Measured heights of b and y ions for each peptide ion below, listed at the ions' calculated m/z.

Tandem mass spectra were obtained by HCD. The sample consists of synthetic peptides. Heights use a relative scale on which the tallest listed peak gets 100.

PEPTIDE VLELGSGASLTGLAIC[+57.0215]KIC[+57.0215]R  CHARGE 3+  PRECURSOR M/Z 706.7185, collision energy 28
<peaks>
175.119 [3] [y1];
213.160 [53] [b2];
335.150 [3] [y2];
342.202 [45] [b3];
368.683 [1] [y5++];
448.234 [2] [y3];
455.286 [6] [b4];
460.744 [1] [y7++];
512.308 [1] [b5];
517.286 [1] [y8++];
545.797 [3] [y9++];
576.329 [3] [y4];
596.320 [6] [y10++];
599.340 [1] [b6];
652.862 [6] [y11++];
696.379 [15] [y12++];
727.398 [1] [b8];
731.897 [9] [y13++];
736.359 [8] [y5];
760.408 [24] [y14++];
803.924 [26] [y15++];
814.430 [1] [b9];
832.435 [100] [y16++];
849.443 [7] [y6];
888.977 [52] [y17++];
920.480 [8] [y7];
953.498 [65] [y18++];
1010.040 [5] [y19++];
1033.565 [2] [y8];
1090.586 [9] [y9];
1191.634 [8] [y10];
1304.718 [2] [y11];
1391.750 [2] [y12]
</peaks>

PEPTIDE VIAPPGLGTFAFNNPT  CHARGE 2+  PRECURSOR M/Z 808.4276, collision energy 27
<peaks>
213.160 [18] [b2];
217.118 [100] [y2];
284.197 [11] [b3];
331.161 [11] [y3];
648.408 [14] [b7];
953.545 [10] [b10];
1171.651 [11] [b12];
1332.658 [23] [y13];
1399.737 [16] [b14]
</peaks>

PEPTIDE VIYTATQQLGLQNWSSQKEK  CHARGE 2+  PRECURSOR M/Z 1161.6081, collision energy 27
<peaks>
213.160 [18] [b2];
276.155 [12] [y2];
376.223 [14] [b3];
404.250 [25] [y3];
477.271 [13] [b4];
532.309 [13] [y4];
548.308 [15] [b5];
619.341 [22] [y5];
649.356 [10] [b6];
706.373 [46] [y6];
777.414 [16] [b7];
837.434 [7] [y14++];
887.958 [19] [y15++];
892.452 [18] [y7];
905.473 [35] [b8];
923.476 [19] [y16++];
974.000 [48] [y17++];
1006.495 [43] [y8];
1018.557 [43] [b9];
1055.532 [71] [y18++];
1075.578 [13] [b10];
1112.074 [7] [y19++];
1134.554 [41] [y9];
1188.662 [14] [b11];
1247.638 [18] [y10];
1304.659 [100] [y11];
1316.721 [7] [b12];
1417.743 [47] [y12];
1430.764 [4] [b13];
1545.802 [32] [y13];
1616.843 [9] [b14];
1673.861 [17] [y14];
1774.908 [20] [y15];
1845.945 [9] [y16]
</peaks>

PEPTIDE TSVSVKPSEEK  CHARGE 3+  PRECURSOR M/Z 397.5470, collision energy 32
<peaks>
147.113 [37] [y1];
189.087 [20] [b2];
276.155 [28] [y2];
359.193 [15] [y6++];
452.243 [23] [y8++];
492.230 [18] [y4];
589.283 [100] [y5];
717.378 [33] [y6];
903.478 [24] [y8]
</peaks>

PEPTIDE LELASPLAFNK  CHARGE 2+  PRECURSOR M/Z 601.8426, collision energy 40
<peaks>
147.113 [40] [y1];
243.134 [100] [b2];
261.156 [27] [y2];
345.203 [6] [y6++];
356.218 [11] [b3];
388.719 [3] [y7++];
408.224 [25] [y3];
479.261 [29] [y4];
592.345 [8] [y5];
689.398 [37] [y6];
776.430 [18] [y7];
847.467 [14] [y8];
960.551 [8] [y9]
</peaks>

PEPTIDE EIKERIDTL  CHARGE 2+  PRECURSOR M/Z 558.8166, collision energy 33
<peaks>
132.102 [15] [y1];
233.150 [25] [y2];
243.134 [5] [b2];
328.690 [1] [b5++];
348.177 [1] [y3];
371.229 [2] [b3];
437.753 [46] [y7++];
442.745 [8] [b7++];
461.261 [3] [y4];
493.269 [21] [b8++];
494.295 [17] [y8++];
500.271 [1] [b4];
617.362 [22] [y5];
656.373 [3] [b5];
746.404 [66] [y6];
769.457 [2] [b6];
874.499 [100] [y7];
884.484 [13] [b7];
985.531 [7] [b8];
987.583 [3] [y8]
</peaks>

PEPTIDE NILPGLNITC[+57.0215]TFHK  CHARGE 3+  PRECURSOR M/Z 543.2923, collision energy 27
<peaks>
147.113 [2] [y1];
228.134 [30] [b2];
284.172 [3] [y2];
341.218 [12] [b3];
397.187 [1] [y6++];
431.240 [1] [y3];
453.729 [1] [y7++];
495.293 [4] [b5];
510.750 [1] [y8++];
532.288 [4] [y4];
567.292 [2] [y9++];
595.803 [4] [y10++];
608.377 [2] [b6];
644.329 [100] [y11++];
700.871 [67] [y12++];
722.420 [1] [b7];
793.366 [14] [y6];
906.450 [3] [y7];
1020.493 [6] [y8];
1133.577 [1] [y9];
1190.599 [4] [y10];
1287.651 [1] [y11]
</peaks>

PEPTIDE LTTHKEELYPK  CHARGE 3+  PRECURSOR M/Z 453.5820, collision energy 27
<peaks>
147.113 [5] [y1];
215.139 [12] [b2];
244.166 [42] [y2];
260.660 [1] [y4++];
291.174 [1] [b5++];
355.695 [2] [b6++];
407.229 [8] [y3];
420.217 [2] [b7++];
453.246 [2] [b4];
453.750 [6] [y7++];
476.759 [2] [b8++];
520.313 [5] [y4];
522.280 [36] [y8++];
558.290 [5] [b9++];
572.803 [70] [y9++];
581.341 [1] [b5];
606.817 [2] [b10++];
623.327 [100] [y10++];
649.356 [4] [y5];
710.383 [1] [b6];
778.398 [9] [y6];
839.426 [3] [b7];
906.493 [14] [y7];
952.510 [1] [b8];
1043.552 [2] [y8];
1115.573 [1] [b9]
</peaks>

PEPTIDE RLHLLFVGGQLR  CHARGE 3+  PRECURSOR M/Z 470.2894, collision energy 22
<peaks>
175.119 [1] [y1];
204.129 [2] [b3++];
260.671 [20] [b4++];
265.656 [1] [y5++];
288.203 [1] [y2];
315.190 [12] [y6++];
317.213 [44] [b5++];
388.724 [9] [y7++];
390.748 [64] [b6++];
407.251 [15] [b3];
416.262 [1] [y3];
440.282 [25] [b7++];
445.266 [2] [y8++];
468.793 [10] [b8++];
473.283 [12] [y4];
497.303 [1] [b9++];
501.808 [1] [y9++];
520.335 [27] [b4];
530.305 [100] [y5];
561.333 [1] [b10++];
570.338 [1] [y10++];
629.373 [43] [y6];
633.419 [30] [b5];
776.441 [42] [y7];
780.488 [25] [b6];
879.556 [1] [b7];
889.525 [4] [y8]
</peaks>

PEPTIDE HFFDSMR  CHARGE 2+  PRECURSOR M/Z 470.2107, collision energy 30
<peaks>
175.119 [36] [y1];
274.119 [1] [b4++];
285.135 [54] [b2];
393.191 [47] [y3];
432.203 [1] [b3];
508.218 [14] [y4];
547.230 [5] [b4];
634.262 [2] [b5];
655.287 [93] [y5];
802.355 [100] [y6]
</peaks>

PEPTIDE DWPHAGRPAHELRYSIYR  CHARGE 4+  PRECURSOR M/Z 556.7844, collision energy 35
<peaks>
175.119 [14] [y1];
302.114 [9] [b2];
338.182 [1] [y2];
412.888 [1] [y9+++];
451.266 [1] [y3];
468.918 [1] [y11+++];
485.777 [32] [y7++];
538.298 [2] [y4];
539.958 [7] [y13+++];
550.298 [2] [y8++];
563.638 [39] [y14+++];
609.324 [39] [y15+++];
618.828 [1] [y9++];
627.792 [1] [b11++];
641.675 [100] [y16+++];
654.346 [1] [y10++];
701.362 [2] [y5];
702.873 [7] [y11++];
820.385 [1] [b7];
844.953 [1] [y14++]
</peaks>

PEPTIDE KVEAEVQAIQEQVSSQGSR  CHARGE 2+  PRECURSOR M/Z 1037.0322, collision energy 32
<peaks>
175.119 [11] [y1];
228.171 [8] [b2];
262.151 [4] [y2];
319.172 [23] [y3];
357.213 [20] [b3];
428.250 [10] [b4];
447.231 [11] [y4];
534.263 [18] [y5];
557.293 [32] [b5];
621.295 [55] [y6];
656.361 [48] [b6];
720.363 [27] [y7];
784.420 [26] [b7];
848.422 [35] [y8];
855.457 [33] [b8];
968.541 [30] [b9];
977.465 [45] [y9];
1096.600 [13] [b10];
1105.523 [100] [y10];
1218.607 [72] [y11];
1225.642 [8] [b11];
1289.644 [91] [y12];
1353.701 [5] [b12];
1417.703 [89] [y13];
1452.769 [5] [b13];
1516.771 [48] [y14];
1645.814 [19] [y15];
1716.851 [19] [y16];
1845.894 [15] [y17]
</peaks>

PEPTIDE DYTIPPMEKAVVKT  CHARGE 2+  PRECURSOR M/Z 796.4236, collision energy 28
<peaks>
120.066 [1] [y1];
248.160 [8] [y2];
279.098 [16] [b2];
347.229 [2] [y3];
380.145 [61] [b3];
493.229 [4] [b4];
501.786 [3] [y9++];
517.334 [1] [y5];
550.313 [83] [y10++];
590.282 [1] [b5];
606.855 [4] [y11++];
645.429 [2] [y6];
657.378 [2] [y12++];
687.335 [1] [b6];
738.910 [2] [y13++];
774.472 [1] [y7];
905.512 [1] [y8];
1002.565 [8] [y9];
1099.618 [100] [y10];
1146.550 [1] [b10];
1212.702 [3] [y11];
1245.618 [3] [b11];
1313.750 [1] [y12];
1344.687 [2] [b12]
</peaks>